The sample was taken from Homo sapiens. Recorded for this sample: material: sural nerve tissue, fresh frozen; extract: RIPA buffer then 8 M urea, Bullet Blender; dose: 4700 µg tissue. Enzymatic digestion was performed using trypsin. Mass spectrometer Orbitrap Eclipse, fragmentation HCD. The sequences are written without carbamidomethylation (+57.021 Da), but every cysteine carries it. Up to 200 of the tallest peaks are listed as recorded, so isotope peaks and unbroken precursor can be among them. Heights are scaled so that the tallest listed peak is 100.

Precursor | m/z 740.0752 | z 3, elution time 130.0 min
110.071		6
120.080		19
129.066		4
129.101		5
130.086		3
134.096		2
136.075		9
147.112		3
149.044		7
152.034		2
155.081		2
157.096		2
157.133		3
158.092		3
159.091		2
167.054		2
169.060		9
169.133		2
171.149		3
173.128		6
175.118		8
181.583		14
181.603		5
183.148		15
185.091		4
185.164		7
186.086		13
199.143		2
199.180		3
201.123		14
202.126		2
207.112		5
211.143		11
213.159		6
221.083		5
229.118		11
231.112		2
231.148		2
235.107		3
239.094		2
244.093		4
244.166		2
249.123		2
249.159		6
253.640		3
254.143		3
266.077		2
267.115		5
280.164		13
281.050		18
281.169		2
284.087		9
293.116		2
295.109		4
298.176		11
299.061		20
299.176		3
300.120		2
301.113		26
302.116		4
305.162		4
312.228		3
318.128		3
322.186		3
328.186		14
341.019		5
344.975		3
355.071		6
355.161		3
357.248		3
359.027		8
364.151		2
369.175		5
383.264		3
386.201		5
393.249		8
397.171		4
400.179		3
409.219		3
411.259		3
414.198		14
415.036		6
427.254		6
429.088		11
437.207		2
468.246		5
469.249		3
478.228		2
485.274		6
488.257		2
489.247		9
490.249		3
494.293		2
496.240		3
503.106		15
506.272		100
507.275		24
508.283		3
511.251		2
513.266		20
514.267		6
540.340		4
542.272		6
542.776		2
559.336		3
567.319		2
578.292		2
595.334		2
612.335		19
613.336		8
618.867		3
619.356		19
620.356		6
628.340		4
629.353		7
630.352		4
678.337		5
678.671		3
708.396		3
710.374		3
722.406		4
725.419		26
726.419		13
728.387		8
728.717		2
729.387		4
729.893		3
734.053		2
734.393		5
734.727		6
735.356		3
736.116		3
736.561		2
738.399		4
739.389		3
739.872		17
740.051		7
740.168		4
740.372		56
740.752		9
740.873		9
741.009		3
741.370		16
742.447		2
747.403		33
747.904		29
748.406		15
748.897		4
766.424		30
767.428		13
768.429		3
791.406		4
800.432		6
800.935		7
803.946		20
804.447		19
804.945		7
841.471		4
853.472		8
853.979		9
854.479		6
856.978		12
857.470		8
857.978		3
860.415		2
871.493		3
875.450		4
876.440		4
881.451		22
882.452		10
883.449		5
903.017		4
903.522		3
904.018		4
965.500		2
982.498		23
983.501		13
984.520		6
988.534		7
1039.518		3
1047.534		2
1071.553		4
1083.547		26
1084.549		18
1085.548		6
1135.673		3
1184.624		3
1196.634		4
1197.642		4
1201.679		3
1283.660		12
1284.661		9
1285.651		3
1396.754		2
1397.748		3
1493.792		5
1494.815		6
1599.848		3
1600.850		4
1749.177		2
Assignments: [(120.080, "imm F"), (157.096, "internal PS-CO"), (158.092, "a2"), (169.060, "b2-NH3"), (171.149, "internal VV-CO"), (173.128, "internal LS-CO"), (175.118, "y1"), (183.148, "internal LP-CO"), (185.091, "internal PS"), (185.164, "internal LV-CO"), (186.086, "b2"), (199.143, "internal VV"), (201.123, "internal LS"), (202.126, "internal LS 13C"), (207.112, "internal SF-CO"), (211.143, "internal LP"), (213.159, "internal LV"), (229.118, "internal DL"), (235.107, "internal SF"), (244.093, "internal QD"), (253.640, "y4^2+"), (280.164, "internal PLS-H2O"), (281.169, "internal PLS-H2O 13C"), (284.087, "b3-NH3"), (298.176, "internal PLS"), (299.176, "internal PLS 13C"), (300.120, "internal TTD-H2O"), (301.113, "b3"), (302.116, "b3 13C"), (305.162, "y2-NH3"), (312.228, "internal LVV"), (318.128, "internal TTD"), (322.186, "y2"), (328.186, "internal DLV"), (364.151, "internal TDF"), (386.201, "a4"), (397.171, "b4-NH3"), (409.219, "y3"), (411.259, "internal LPLS"), (414.198, "b4"), (427.254, "internal DLVV"), (485.274, "a5"), (488.257, "y4-H2O"), (489.247, "y4-NH3"), (490.249, "y4-NH3 13C"), (496.240, "b5-NH3"), (506.272, "y4"), (507.275, "y4 13C"), (508.283, "y4 13C2"), (513.266, "b5"), (514.267, "b5 13C"), (542.272, "y9^2+"), (542.776, "y9^2+ 13C"), (612.335, "b6"), (613.336, "b6 13C"), (619.356, "y5"), (620.356, "y5 13C"), (708.396, "b7-NH3"), (725.419, "b7"), (726.419, "b7 13C"), (734.393, "prec-NH3^3+"), (734.727, "prec-NH3^3+ 13C"), (738.399, "y13-H2O^2+"), (747.403, "y13^2+"), (747.904, "y13^2+ 13C"), (748.406, "y13^2+ 13C2"), (766.424, "y6"), (767.428, "y6 13C"), (768.429, "y6 13C2"), (803.946, "y14^2+"), (804.447, "y14^2+ 13C"), (804.945, "y14^2+ 13C2"), (853.472, "y15^2+"), (853.979, "y15^2+ 13C"), (854.479, "y15^2+ 13C2"), (881.451, "y7"), (882.452, "y7 13C"), (883.449, "y7 13C2"), (903.017, "y16^2+"), (903.522, "y16^2+ 13C"), (904.018, "y16^2+ 13C2"), (982.498, "y8"), (983.501, "y8 13C"), (1083.547, "y9"), (1084.549, "y9 13C"), (1085.548, "y9 13C2"), (1135.673, "b11"), (1196.634, "y10"), (1197.642, "y10 13C"), (1283.660, "y11"), (1284.661, "y11 13C"), (1396.754, "y12"), (1397.748, "y12 13C"), (1493.792, "y13"), (1599.848, "b15"), (1600.850, "b15 13C")]
Sequences that fit:
  GQDLVVLPLSITTDFIPSFR - 0.99
Calculated monoisotopic mass: 2217.2045 Da; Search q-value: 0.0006; Taxon: Homo sapiens; Order not fixed by the main ion series: G1-Q2